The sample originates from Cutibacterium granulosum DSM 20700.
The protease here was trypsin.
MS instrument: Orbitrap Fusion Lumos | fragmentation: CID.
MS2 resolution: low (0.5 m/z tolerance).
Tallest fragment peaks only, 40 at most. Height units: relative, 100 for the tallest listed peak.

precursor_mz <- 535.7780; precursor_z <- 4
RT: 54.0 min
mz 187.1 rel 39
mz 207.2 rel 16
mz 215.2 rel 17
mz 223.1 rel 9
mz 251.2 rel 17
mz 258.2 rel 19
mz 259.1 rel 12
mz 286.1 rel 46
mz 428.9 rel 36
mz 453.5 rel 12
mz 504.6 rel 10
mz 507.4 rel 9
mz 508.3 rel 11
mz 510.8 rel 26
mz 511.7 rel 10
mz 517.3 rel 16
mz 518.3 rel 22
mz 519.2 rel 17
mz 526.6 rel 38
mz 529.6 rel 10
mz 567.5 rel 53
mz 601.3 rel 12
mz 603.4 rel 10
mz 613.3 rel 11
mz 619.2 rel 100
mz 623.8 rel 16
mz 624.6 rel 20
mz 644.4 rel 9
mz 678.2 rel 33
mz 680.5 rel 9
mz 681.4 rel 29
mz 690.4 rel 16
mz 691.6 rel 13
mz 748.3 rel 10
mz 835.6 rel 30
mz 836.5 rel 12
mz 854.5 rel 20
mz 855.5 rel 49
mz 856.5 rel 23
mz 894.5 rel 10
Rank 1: VWASHEALLLDYEHSLTR, high
Mods: none; Elemental formula: C97H146N26O29; Monoisotopic mass: 2139.0749 Da; Cleavages seen: 7 of 17; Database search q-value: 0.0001; Observed mass: 2139.083 Da; Order taken from the database: V1-W2, A3-A7, Y12-E13, H14-R18
Interpreted peaks:
613.3,y5+
453.5,y7++
510.8,y8++
567.5,y9++
623.8,y10++
680.5,y11++
619.2,y16+++
286.1,b2+
894.5,b8+
504.6,b9++
258.2,a2+ or y2-H2O+